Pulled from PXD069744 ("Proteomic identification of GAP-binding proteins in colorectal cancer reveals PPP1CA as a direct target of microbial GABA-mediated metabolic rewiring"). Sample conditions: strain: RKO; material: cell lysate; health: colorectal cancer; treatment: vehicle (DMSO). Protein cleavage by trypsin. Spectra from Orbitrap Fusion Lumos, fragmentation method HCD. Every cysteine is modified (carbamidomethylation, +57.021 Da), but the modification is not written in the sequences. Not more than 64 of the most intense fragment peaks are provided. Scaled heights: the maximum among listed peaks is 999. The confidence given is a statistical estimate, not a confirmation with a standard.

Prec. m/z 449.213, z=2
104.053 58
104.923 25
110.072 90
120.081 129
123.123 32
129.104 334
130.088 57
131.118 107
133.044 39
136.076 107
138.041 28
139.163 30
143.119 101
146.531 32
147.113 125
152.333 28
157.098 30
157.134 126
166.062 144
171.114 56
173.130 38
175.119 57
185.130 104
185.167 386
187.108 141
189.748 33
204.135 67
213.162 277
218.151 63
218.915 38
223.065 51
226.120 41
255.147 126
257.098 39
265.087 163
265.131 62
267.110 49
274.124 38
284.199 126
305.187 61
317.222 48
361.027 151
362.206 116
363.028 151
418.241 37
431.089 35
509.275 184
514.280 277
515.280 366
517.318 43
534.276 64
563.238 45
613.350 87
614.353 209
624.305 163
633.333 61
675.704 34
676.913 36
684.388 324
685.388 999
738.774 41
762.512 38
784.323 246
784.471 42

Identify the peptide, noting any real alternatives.
LCDFGSAK, 0.99

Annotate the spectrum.
147.113 y1, 218.151 y2, 305.187 y3, 362.206 y4, 509.275 y5, 624.305 y6, 274.124 b2, 129.104 y1-H2O, 130.088 y1-NH3, 120.081 immonium F, 133.044 immonium C(cam)

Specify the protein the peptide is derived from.
Glycogen synthase kinase-3 beta (GSK3B, P49841), residues 198 to 205 (shared; other genes: 1).

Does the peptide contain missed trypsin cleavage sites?
Count: 0.

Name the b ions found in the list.
b2.